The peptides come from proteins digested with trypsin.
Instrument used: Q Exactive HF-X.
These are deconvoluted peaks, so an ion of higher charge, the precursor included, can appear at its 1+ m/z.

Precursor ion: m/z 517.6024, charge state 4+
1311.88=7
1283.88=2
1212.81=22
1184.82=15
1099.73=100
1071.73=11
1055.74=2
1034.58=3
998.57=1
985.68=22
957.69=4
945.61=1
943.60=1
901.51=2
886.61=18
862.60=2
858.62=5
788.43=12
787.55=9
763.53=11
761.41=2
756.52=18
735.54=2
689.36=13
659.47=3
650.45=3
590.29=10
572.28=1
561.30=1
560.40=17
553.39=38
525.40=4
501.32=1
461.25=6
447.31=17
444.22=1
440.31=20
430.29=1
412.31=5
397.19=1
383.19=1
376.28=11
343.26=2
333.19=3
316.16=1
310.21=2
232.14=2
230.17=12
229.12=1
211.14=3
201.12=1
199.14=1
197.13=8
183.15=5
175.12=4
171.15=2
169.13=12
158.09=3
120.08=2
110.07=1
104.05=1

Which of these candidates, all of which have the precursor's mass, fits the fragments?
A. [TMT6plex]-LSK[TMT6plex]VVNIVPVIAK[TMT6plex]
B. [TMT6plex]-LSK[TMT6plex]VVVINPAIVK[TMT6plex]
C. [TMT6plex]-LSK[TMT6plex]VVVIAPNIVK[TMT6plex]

A fits best.

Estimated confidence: 99%
Peak assignments: 376.28 = y1, 447.31 = y2, 560.40 = y3, 659.47 = y4, 756.52 = y5, 343.26 = b1, 430.29 = b2, 787.55 = b3, 886.61 = b4, 985.68 = b5, 1099.73 = b6, 1212.81 = b7, 1311.88 = b8, 858.62 = a4, 957.69 = a5, 1071.73 = a6, 1184.82 = a7, 1283.88 = a8, 169.13 = int. VP-28, 171.15 = int. VV-28, 197.13 = int. VP, 199.14 = int. VV, 310.21 = int. IVP, 230.17 = cleaved tag